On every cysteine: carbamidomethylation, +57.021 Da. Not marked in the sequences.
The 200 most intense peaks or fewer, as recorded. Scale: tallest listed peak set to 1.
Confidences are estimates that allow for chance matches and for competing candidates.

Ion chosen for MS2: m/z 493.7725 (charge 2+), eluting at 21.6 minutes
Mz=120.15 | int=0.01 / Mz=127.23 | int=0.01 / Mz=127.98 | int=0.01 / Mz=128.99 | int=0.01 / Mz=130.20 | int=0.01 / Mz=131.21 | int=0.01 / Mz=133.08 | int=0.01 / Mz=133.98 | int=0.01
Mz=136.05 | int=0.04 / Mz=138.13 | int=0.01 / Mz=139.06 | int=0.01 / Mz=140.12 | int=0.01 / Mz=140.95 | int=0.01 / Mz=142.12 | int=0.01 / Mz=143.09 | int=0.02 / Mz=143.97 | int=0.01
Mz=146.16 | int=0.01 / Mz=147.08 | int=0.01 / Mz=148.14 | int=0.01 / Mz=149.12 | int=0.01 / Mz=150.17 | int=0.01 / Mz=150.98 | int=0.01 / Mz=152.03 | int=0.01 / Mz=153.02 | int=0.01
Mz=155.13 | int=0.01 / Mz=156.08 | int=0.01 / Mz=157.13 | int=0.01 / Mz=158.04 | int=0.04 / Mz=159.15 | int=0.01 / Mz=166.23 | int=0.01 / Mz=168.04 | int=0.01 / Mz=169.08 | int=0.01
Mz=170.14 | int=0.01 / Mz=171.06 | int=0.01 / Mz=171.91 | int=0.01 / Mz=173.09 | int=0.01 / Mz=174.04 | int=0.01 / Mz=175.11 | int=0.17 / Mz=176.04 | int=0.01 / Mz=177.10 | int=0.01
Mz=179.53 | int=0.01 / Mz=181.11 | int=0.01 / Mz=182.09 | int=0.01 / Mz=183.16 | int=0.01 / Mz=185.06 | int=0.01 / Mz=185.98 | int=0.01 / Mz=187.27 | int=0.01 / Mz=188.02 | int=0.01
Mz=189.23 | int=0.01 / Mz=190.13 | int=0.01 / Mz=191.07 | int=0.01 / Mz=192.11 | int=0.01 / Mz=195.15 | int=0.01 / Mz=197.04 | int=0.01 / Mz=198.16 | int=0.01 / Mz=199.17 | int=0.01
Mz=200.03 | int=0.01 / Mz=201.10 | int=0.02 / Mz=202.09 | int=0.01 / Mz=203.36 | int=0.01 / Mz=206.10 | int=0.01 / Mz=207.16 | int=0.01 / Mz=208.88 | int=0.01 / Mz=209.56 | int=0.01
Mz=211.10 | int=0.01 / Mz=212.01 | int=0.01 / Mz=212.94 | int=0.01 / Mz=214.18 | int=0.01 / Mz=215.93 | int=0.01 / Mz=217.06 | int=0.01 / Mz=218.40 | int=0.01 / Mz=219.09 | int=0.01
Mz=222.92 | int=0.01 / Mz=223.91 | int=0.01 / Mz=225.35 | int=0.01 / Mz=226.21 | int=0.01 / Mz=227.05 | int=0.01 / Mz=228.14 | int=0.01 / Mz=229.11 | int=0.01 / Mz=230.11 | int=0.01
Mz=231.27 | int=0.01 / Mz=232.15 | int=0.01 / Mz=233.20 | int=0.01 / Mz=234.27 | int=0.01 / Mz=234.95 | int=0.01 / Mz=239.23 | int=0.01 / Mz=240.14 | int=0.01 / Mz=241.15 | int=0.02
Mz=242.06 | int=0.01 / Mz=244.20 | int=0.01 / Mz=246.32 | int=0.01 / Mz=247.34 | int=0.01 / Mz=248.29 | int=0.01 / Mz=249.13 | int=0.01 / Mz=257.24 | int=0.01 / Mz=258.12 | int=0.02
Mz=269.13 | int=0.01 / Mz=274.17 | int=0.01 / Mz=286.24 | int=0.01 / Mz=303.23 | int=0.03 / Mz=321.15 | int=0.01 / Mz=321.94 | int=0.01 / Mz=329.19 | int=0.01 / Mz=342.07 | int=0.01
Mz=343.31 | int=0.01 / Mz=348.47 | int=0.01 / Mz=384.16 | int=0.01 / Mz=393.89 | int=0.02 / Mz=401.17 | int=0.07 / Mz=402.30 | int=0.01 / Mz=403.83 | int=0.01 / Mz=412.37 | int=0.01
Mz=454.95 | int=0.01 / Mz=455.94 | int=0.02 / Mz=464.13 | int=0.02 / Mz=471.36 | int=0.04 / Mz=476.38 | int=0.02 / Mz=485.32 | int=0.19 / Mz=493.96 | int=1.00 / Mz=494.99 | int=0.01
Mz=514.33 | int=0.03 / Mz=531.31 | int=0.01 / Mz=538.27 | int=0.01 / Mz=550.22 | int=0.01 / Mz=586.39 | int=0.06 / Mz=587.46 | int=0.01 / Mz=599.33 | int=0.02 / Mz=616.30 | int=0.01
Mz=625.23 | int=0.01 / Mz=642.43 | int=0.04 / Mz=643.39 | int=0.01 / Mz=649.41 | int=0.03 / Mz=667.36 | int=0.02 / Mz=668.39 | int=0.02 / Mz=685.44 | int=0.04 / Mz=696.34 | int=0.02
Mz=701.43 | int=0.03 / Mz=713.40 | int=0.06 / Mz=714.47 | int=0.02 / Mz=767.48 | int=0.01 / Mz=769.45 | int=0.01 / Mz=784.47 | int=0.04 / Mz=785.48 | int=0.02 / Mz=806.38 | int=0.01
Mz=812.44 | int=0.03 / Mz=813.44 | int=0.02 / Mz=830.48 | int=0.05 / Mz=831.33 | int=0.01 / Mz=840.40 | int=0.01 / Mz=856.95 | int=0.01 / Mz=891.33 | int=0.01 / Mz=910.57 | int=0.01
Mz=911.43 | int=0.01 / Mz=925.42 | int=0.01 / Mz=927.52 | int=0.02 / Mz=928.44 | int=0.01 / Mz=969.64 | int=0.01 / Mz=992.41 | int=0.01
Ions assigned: 157.13 y1-H2O | 158.04 y1-NH3 | 175.11 y1 | 257.24 y2-NH3 | 258.12 a2 | 269.13 b2-NH3 | 274.17 y2 | 286.24 b2 | 384.16 b3-NH3 | 401.17 b3 | 402.30 b3 isotope | 514.33 b4 | 586.39 y5 | 587.46 y5 isotope | 625.23 b5-NH3 | 642.43 b5 | 643.39 b5 isotope | 685.44 a6 | 696.34 b6-NH3 | 701.43 y6 | 713.40 b6 | 714.47 b6 isotope | 784.47 a7 | 812.44 b7 | 813.44 b7 isotope | 830.48 y7 | 831.33 y7 isotope
Putative IDs: {"REDLQAVR": "99%"}
Formula: C40H71N15O14 | Calculated mass: 985.5305 Da | Precursor mass error: -0.0 ppm | Intensity explained: 29% | Bonds covered: 7 of 7 | Source protein: L-threonine dehydratase (ilvA, I7FDH8) | Species: Mycolicibacterium smegmatis | Neutral mass: 985.530 Da | Order not shown by the fragments: none

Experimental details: Species: Mycolicibacterium smegmatis. Sample conditions: material: whole cells; medium: Middlebrook 7H9; time: mid-exponential phase (OD600 0.8); genotype: wild type. Protease used: trypsin. Which instrument? Orbitrap Fusion. Fragment tolerance: 0.5 m/z.